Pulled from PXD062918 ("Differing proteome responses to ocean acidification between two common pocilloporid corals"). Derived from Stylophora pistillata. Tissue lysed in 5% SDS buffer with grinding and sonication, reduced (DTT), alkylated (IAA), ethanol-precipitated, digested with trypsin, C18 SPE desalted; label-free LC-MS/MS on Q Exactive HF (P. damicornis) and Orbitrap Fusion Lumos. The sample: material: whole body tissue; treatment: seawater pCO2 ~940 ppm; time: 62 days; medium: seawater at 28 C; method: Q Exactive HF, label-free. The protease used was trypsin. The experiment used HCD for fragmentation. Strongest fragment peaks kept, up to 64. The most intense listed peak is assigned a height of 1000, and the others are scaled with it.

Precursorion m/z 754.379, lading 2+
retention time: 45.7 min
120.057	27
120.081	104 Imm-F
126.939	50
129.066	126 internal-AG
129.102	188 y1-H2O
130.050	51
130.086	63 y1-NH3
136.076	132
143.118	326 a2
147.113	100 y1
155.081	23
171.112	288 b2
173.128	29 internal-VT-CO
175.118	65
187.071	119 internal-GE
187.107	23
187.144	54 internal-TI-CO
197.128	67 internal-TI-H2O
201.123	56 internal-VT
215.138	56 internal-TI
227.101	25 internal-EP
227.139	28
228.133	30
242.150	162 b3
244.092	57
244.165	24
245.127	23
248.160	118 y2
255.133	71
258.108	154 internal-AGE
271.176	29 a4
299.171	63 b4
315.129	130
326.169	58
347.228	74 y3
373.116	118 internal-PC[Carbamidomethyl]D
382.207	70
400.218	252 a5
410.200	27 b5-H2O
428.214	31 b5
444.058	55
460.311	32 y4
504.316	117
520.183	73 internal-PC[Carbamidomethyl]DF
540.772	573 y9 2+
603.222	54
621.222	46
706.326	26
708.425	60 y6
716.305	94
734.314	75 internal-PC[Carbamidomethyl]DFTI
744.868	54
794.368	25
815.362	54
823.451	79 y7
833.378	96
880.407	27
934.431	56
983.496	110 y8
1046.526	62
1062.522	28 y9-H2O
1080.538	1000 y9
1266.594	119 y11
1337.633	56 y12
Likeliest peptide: GIAGEPC[Carbamidomethyl]DFTIVTK
Reliability: 99%
PTMs: carbamidomethylation on C7; Monoisotopic mass: 1506.7388 Da; Explained intensity: 75%; Bond coverage: 11 of 13; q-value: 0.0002; Source protein: Filamin-A (Flna, A0A2B4S6V6); Neutral mass: 1506.743 Da